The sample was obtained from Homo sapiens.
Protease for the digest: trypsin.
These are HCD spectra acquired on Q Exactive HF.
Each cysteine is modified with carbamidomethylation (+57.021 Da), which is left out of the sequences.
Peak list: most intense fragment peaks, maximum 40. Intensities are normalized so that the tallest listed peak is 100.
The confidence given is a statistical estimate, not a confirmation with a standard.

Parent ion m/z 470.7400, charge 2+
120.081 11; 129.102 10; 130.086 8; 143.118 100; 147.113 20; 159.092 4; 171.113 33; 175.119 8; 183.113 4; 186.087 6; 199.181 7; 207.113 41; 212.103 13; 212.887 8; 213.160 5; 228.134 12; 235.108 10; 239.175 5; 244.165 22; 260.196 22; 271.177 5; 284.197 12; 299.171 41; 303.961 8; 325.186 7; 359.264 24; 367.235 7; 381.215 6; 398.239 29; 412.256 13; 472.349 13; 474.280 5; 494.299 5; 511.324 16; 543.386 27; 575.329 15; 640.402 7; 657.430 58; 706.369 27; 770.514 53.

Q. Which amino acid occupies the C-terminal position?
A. Arginine (R).

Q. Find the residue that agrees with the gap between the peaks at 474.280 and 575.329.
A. With a residue mass of 101.048, threonine (T) matches the gap of 101.049.

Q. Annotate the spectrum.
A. 120.081 -> imm(F), 159.092 -> imm(W), 175.119 -> y(1), 207.113 -> a(2), 235.108 -> b(2), 271.177 -> y(2)-NH3, 474.280 -> y(3), 575.329 -> y(4), 706.369 -> y(5)

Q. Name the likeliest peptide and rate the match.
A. SFMTWLR (98%)

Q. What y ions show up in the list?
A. y1, y3, y4 and y5.

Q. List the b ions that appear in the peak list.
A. b2.

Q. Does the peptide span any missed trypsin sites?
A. No.

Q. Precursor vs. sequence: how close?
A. m/z (calc) = 470.7391; error = +1.9 ppm.